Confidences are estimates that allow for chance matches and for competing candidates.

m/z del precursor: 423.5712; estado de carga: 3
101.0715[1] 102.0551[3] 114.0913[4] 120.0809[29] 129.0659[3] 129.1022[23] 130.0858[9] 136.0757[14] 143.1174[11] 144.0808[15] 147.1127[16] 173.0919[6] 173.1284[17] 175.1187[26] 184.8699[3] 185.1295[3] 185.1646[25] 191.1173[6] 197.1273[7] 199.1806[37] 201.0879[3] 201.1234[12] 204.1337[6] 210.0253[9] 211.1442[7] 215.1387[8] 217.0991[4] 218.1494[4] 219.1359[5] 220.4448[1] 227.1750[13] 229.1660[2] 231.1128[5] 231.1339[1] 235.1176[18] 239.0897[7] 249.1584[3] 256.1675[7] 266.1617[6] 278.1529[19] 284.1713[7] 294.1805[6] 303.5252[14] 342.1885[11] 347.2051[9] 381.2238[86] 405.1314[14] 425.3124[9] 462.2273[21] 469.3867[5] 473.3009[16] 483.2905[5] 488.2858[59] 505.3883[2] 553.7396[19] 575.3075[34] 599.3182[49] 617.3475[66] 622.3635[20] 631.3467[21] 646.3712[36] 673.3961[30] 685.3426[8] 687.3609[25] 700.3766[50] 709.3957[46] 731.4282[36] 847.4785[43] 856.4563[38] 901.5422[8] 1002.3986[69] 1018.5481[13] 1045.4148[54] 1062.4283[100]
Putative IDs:
- LVEAFSAGLPHK | confident, 99%
PTMs: none | Chemical formula: C59H93N15O16 | Precursor mass error: -0.6 ppm | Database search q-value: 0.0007 | Protein match: NIPSNAP domain-containing protein (CHLRE_01g015750v5, A0A2K3E5U6) | Protein positions: 193-204 | Neutral mass: 1267.692 Da
Ions assigned:
y1	147.1127
y2	284.1713
y3	381.2238
y3^2	191.1173
y6	622.3635
y7	709.3957
y8	856.4563
y1-H2O	129.1022
y1-NH3	130.0858
y2-H2O	266.1617
b7-H2O	700.3766
a2	185.1646
imm E	102.0551
imm F	120.0809

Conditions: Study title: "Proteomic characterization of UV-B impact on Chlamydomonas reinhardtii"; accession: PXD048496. This sample is of Chlamydomonas reinhardtii origin. Protease for the digest: trypsin. Acquired on Q Exactive HF.